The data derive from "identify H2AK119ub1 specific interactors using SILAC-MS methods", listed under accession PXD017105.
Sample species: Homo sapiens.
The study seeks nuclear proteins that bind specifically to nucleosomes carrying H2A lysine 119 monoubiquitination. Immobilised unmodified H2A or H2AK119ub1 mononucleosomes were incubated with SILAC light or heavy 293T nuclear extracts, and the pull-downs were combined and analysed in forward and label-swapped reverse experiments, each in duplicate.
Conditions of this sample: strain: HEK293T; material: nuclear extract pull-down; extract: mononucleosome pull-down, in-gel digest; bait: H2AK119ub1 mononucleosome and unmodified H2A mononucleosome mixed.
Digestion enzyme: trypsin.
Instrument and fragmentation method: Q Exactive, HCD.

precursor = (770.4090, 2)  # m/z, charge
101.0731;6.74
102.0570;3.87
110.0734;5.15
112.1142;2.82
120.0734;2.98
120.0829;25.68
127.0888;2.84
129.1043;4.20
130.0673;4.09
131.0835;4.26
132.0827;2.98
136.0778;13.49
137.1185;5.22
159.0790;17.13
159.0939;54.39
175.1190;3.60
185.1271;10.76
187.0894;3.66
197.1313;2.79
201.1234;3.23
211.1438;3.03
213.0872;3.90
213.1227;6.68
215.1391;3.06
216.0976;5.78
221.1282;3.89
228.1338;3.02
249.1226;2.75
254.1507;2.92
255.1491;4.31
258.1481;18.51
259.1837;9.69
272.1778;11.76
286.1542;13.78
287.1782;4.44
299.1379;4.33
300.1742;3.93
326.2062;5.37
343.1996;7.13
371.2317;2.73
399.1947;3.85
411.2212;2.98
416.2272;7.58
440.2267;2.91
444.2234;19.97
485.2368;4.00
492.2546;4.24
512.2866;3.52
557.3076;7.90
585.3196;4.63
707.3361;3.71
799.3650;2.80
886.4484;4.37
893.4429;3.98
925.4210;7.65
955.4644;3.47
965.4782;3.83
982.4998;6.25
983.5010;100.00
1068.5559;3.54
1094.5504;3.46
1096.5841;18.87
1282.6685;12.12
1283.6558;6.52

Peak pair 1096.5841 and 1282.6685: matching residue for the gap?
The residue matching the gap of 186.0844 is tryptophan (W), residue mass 186.0793.

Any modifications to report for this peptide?
Yes. What should be reported: a heavy SILAC label on R14.

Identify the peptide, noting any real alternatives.
SAVWLPDSVLEASR(+10), near certain, 99%

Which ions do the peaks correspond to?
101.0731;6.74 ?
102.0570;3.87 ?
110.0734;5.15 ?
112.1142;2.82 ?
120.0734;2.98 ?
120.0829;25.68 ?
127.0888;2.84 ?
129.1043;4.20 ?
130.0673;4.09 ?
131.0835;4.26 a2+
132.0827;2.98 ?
136.0778;13.49 ?
137.1185;5.22 ?
159.0790;17.13 b2+
159.0939;54.39 Imm-W
175.1190;3.60 ?
185.1271;10.76 y1+
187.0894;3.66 ?
197.1313;2.79 ?
201.1234;3.23 ?
211.1438;3.03 int(LP)
213.0872;3.90 int(PD)
213.1227;6.68 ?
215.1391;3.06 ?
216.0976;5.78 ?
221.1282;3.89 ?
228.1338;3.02 ?
249.1226;2.75 ?
254.1507;2.92 y2-H2O+
255.1491;4.31 ?
258.1481;18.51 b3+
259.1837;9.69 ?
272.1778;11.76 ?
286.1542;13.78 int(VW)
287.1782;4.44 ?
299.1379;4.33 ?
300.1742;3.93 ?
326.2062;5.37 ?
343.1996;7.13 y3+
371.2317;2.73 ?
399.1947;3.85 ?
411.2212;2.98 ?
416.2272;7.58 a4+
440.2267;2.91 ?
444.2234;19.97 b4+
485.2368;4.00 ?
492.2546;4.24 y9++
512.2866;3.52 ?
557.3076;7.90 b5+
585.3196;4.63 y5+
707.3361;3.71 ?
799.3650;2.80 ?
886.4484;4.37 y8+
893.4429;3.98 ?
925.4210;7.65 ?
955.4644;3.47 ?
965.4782;3.83 ?
982.4998;6.25 ?
983.5010;100.00 y9+
1068.5559;3.54 ?
1094.5504;3.46 ?
1096.5841;18.87 y10+
1282.6685;12.12 y11+
1283.6558;6.52 ?

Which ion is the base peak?
At m/z 983.5010: y9+, corresponding to the last 9 residues (PDSVLEASR), charge 1+.

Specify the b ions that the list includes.
b2, b3, b4 and b5.

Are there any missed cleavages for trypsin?
Count: 0.

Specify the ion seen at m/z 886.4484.
The ion at m/z 886.4484 is y8+, corresponding to the last 8 residues (DSVLEASR), charge 1+.